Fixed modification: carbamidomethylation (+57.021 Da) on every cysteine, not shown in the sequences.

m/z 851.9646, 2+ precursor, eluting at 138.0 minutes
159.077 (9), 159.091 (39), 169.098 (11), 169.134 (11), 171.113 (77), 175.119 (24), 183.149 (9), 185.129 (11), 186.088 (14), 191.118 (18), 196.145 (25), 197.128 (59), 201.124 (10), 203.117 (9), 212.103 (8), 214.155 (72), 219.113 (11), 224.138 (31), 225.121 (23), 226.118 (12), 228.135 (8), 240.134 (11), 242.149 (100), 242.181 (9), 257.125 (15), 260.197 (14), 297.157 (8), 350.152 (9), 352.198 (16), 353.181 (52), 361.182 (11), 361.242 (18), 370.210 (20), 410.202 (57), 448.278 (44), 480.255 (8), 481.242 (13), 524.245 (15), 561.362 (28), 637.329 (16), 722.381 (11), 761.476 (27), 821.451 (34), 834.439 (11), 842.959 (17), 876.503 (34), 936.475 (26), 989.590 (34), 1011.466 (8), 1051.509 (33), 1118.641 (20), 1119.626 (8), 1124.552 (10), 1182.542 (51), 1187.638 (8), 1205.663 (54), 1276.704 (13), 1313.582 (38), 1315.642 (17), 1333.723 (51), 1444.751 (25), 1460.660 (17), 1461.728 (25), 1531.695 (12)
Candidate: QLQGASELDSLLSTLK (99%)
Elemental formula: C73H127N19O27
Calculated mass: 1701.9149 Da
Error: -0.1 ppm
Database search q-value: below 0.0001
Species: Cupriavidus metallidurans
Precursor neutral mass: 1701.915 Da
Order taken from the database: Q1-L2, S10-L11, L15-K16
Peaks accounted for:
159.08 int AS
186.09 int QG
201.12 int SL
214.16 a2
224.14 b2-H2O
225.12 b2-NH3
242.15 b2
257.13 int QGA
260.20 y2
352.20 b3-H2O
353.18 b3-NH3
361.24 y3
370.21 b3
410.20 b4-NH3
448.28 y4
480.26 b5-H2O
481.24 b5-NH3
561.36 y5
722.38 y14-H2O++
761.48 y7
842.96 precursor-H2O++
876.50 y8
989.59 y9
1011.47 b10-H2O
1118.64 y10
1124.55 b11-H2O
1187.64 y11-H2O
1205.66 y11
1276.70 y12
1333.72 y13
1444.75 y14-NH3

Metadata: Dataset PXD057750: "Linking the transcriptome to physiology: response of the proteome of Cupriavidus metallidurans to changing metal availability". organism=Cupriavidus metallidurans CH34. Sample details: medium: Tris-buffered mineral salt medium with sodium gluconate. Digestion enzyme: trypsin. Acquisition: HCD on Orbitrap Exploris 480.